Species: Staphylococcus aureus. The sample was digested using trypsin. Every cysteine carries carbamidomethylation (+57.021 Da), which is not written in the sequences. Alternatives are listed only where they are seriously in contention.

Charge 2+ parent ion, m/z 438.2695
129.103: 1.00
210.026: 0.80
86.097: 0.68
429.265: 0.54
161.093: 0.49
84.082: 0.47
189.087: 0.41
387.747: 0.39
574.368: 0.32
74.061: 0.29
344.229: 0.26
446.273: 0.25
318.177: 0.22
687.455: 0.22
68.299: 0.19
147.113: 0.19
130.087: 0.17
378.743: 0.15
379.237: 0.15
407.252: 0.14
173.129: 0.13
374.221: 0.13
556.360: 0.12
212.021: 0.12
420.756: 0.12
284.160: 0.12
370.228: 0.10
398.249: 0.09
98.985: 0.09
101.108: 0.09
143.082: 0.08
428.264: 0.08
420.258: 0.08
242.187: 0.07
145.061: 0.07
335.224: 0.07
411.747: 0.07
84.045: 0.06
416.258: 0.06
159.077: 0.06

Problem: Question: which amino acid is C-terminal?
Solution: The residue is lysine (K).

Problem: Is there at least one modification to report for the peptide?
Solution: No, none.

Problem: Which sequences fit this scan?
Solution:
1. TSIKKGNK (99%)

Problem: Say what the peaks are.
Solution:
m/z 74.061: a1
m/z 84.082: K-NH3 immonium
m/z 86.097: L/I immonium
m/z 101.108: K immonium
m/z 129.103: y1-H2O
m/z 130.087: y1-NH3
m/z 147.113: y1
m/z 161.093: a2
m/z 189.087: b2
m/z 242.187: internal IK
m/z 284.160: b3-H2O
m/z 318.177: y3
m/z 344.229: y6++
m/z 378.743: y7-H2O++
m/z 379.237: y7-NH3++
m/z 387.747: y7++
m/z 428.264: y4-H2O
m/z 429.265: parent-H2O++
m/z 446.273: y4
m/z 574.368: y5
m/z 687.455: y6

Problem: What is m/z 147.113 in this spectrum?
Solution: The signal at m/z 147.113 is annotated y1: the last residue (K), charge 1+.

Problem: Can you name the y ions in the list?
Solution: y1, y3, y4, y5, y6 and y7.

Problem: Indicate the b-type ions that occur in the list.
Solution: b2.

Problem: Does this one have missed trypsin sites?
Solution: It contains 2, located after K4 and K5.